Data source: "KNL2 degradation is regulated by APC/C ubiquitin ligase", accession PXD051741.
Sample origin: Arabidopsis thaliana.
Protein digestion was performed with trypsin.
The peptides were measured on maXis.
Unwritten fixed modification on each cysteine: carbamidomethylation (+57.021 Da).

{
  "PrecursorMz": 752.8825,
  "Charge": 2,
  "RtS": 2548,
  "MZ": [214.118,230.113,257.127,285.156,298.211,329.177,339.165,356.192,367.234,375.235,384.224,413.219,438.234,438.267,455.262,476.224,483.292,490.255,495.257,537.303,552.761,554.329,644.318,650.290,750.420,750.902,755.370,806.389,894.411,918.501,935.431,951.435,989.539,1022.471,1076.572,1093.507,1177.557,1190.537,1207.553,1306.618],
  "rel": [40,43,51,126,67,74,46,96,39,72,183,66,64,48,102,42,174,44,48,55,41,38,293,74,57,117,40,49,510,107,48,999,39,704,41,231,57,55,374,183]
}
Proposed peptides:
1) VVVNAAGPFCDSIR, 99%
Mods: only the fixed ones
Chemical formula: C65H105N19O20S
Monoisotopic mass: 1503.7504 Da
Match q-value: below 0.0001
Protein: Glycerol-3-phosphate dehydrogenase SDP6, mitochondrial (SDP6, Q9SS48)
Protein positions: 289-302
Protein's organism: Arabidopsis thaliana
Observed mass: 1503.750 Da
Order not shown by the fragments: P8-F9, C10-D11, S12-R14
Fragment assignments:
int. VN 214.118
int. VNA 285.156
b3 298.211
int. VNAA 356.192
y3 375.235
int. VVNA 384.224
y8 2+ 476.224
b5 483.292
b6-NH3 537.303
b6 554.329
y5 650.290
y7 894.411
y8 951.435
y9 1022.471
y10 1093.507
y11 1207.553
y12 1306.618